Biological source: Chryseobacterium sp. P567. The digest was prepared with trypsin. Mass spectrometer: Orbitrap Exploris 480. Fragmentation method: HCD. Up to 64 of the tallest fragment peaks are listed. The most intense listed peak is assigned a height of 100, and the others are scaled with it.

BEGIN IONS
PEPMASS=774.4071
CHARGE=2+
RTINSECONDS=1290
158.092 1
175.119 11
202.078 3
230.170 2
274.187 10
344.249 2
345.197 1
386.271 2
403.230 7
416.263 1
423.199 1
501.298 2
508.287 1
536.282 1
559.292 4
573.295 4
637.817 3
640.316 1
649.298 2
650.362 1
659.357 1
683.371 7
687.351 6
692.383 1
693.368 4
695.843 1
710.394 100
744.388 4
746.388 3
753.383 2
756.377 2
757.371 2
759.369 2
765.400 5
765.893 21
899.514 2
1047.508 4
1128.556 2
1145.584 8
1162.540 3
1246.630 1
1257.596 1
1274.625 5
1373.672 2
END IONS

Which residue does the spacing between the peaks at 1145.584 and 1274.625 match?
The gap amounts to 129.041; the matching residue is glutamate (E) at residue mass 129.043.

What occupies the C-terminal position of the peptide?
Arginine (R)

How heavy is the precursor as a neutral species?
Applying (m/z − 1.00728) × 2 yields 1546.800 Da.

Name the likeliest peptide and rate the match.
* (tmt)-RDGIVEMDEVR | almost certain

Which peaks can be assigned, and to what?
y1-NH3 = 158.092; y1 = 175.119; tag ion = 230.170; y2 = 274.187; b1 = 386.271; y3 = 403.230; b2 = 501.298; b8^2 = 573.295; b9^2 = 637.817; y5 = 649.298; b10^2 = 687.351; p-H2O^2 = 765.400; p-NH3^2 = 765.893; b6 = 899.514; y9 = 1047.508; b8-NH3 = 1128.556; b8 = 1145.584; y10 = 1162.540; a9 = 1246.630; b9-NH3 = 1257.596; b9 = 1274.625

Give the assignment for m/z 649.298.
m/z 649.298 corresponds to y5, i.e. the last 5 residues (MDEVR), charge 1+.

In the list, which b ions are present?
b1, b2, b6, b8, b9 and b10.

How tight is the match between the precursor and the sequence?
Using the theoretical m/z of 774.4061, one obtains an error of +1.3 ppm.

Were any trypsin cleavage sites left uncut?
1 missed: after R1.